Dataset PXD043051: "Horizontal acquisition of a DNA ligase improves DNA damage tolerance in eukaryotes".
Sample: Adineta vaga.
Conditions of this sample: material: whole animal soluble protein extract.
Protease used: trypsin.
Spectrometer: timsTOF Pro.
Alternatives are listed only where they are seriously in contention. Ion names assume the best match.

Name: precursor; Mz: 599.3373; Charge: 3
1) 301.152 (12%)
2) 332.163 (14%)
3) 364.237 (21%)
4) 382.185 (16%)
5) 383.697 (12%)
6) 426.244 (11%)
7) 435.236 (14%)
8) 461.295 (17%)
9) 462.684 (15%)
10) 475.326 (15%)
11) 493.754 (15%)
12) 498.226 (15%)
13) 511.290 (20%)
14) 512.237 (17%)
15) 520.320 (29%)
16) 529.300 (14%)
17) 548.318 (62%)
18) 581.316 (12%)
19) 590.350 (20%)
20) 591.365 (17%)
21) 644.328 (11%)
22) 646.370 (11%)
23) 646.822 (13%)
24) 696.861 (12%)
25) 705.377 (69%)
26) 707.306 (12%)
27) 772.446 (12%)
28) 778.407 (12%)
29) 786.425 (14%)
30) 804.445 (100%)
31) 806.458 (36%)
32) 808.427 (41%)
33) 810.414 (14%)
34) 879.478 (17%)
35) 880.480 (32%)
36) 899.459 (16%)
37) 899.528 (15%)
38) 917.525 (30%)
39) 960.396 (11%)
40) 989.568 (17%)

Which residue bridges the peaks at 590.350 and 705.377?
The separation is 115.027, consistent with aspartate (D) at residue mass 115.027.

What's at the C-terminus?
Lysine, i.e. K.

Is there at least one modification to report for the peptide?
None.

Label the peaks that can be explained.
ion	m/z
internal-HLI	364.237
b(4)	435.236
y(4)	475.326
a(5)	520.320
b(5)	548.318
y(5)	590.350
y(6)	705.377
y(7)-H2O	786.425
y(7)	804.445
y(14)++	806.458
b(7)	808.427
b(8)	879.478
y(8)-H2O	899.528
y(8)	917.525

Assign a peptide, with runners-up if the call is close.
SPHLIPYAIVDDSIKK (99%)

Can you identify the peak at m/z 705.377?
You are looking at y(6) at m/z 705.377, which corresponds to the last 6 residues (DDSIKK), charge 1+.

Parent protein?
Ryanodine receptor (EDS130_LOCUS30046, A0A815CP32, Adineta ricciae), residues 1027 to 1042; it is shared, with other genes numbering 8.

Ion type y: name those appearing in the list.
y4, y5, y6, y7, y8 and y14.